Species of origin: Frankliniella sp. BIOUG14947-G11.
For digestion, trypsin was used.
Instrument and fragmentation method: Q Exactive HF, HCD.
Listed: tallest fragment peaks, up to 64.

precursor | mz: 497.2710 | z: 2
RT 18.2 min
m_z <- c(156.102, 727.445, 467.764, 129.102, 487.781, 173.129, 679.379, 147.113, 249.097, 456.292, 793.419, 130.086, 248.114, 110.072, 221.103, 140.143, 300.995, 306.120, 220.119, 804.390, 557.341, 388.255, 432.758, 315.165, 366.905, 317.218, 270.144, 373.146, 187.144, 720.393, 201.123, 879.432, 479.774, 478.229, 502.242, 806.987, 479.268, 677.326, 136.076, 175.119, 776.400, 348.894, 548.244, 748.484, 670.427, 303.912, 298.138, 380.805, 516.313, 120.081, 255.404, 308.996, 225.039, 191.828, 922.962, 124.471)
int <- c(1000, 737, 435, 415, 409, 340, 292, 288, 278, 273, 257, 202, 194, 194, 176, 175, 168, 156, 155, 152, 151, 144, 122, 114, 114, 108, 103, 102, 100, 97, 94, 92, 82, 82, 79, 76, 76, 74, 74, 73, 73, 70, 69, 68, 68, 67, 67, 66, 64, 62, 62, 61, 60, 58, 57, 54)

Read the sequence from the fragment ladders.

The 2+ precursor at m/z 497.2710 corresponds to a neutral mass of 992.527 Da.

The y series goes from the C-terminus, and its starting value is water plus a proton (19.018):
y1 147.113: +128.095 = K
y3 317.218: +170.105 = a gap that fits A + V, or G + L/I (order open)
y4 388.255: +71.037 = A
y5 516.313: +128.058 = Q
y6 679.379: +163.066 = Y
y7 793.419: +114.040 = N
How far from the last y ion to MH+? 200.12 = a gap that fits L/I + S, or T + V (order open)

b series, read from the N-terminus, starting from a proton (1.007):
b2 315.165: +314.158 = a gap that fits K + W, or Q + W (order open)
b3 478.229: +163.064 = Y
b5 677.326: +199.097 = a gap that fits A + Q (order open)
MH+ less water exceeds the last b ion by 298.20, corresponding to a stretch that the mass alone does not identify

These singly charged ions give only part of the sequence: <200.12>NYQA<170.105>K.

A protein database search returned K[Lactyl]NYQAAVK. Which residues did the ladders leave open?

200.12: K[Lactyl], 200.116 by calculation
170.105: AV, 170.106 by calculation
The peptide's calculated mass is 992.529 Da.

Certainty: 90%
Identified fragments: {"y1-H2O+": 129.102, "y1-NH3+": 130.086, "imm. Y": 136.076, "y1+": 147.113, "a1+": 173.129, "b2-NH3+": 298.138, "b2+": 315.165, "y3+": 317.218, "y4+": 388.255, "b3+": 478.229, "y5+": 516.313, "b5+": 677.326, "y6+": 679.379, "y7-NH3+": 776.400, "y7+": 793.419}